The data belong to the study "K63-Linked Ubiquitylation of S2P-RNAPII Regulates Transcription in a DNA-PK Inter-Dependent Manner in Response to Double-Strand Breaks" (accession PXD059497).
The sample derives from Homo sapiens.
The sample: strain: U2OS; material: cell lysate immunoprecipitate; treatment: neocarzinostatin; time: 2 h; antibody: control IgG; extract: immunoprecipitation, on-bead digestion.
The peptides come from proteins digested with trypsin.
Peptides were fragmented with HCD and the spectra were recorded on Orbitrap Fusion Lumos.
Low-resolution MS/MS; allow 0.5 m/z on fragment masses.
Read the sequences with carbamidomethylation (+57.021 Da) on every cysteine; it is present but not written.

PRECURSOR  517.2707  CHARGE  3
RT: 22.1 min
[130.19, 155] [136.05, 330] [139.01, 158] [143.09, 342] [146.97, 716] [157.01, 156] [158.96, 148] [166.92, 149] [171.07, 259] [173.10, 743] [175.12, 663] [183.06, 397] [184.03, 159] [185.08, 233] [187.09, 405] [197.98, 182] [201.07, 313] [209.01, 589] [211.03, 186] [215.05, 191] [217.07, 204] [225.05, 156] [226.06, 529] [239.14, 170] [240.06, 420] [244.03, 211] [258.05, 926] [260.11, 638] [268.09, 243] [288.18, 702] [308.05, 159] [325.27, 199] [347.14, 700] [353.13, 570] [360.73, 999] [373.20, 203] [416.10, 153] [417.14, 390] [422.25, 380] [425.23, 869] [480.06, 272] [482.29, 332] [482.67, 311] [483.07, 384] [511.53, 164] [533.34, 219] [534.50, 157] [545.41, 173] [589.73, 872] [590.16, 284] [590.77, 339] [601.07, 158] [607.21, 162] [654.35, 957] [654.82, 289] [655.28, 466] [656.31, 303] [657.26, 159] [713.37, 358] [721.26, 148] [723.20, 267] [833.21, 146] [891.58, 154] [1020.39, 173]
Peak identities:
  175.12 y1+
  288.18 y2+
  417.14 y3+
  360.73 y5++
  425.23 y6++
  483.07 y7++
  533.34 y8++
  589.73 y9++
  654.35 y10++
  157.01 y1-H2O+
  225.05 b2-H2O+
  215.05 a2+
  511.53 p-H2O+++
Peptide: NKELTDEFRELR [confident]
PTMs: none | Chemical formula: C66H108N20O23 | Precursor error: +0.4 ppm | Explained intensity: 30% | From protein: Acyl-CoA (8-3)-desaturase (FADS1, O60427) | Residues: 105-116 | Precursor neutral mass: 1548.790 Da | Order taken from the database: N1-K2, F8-R9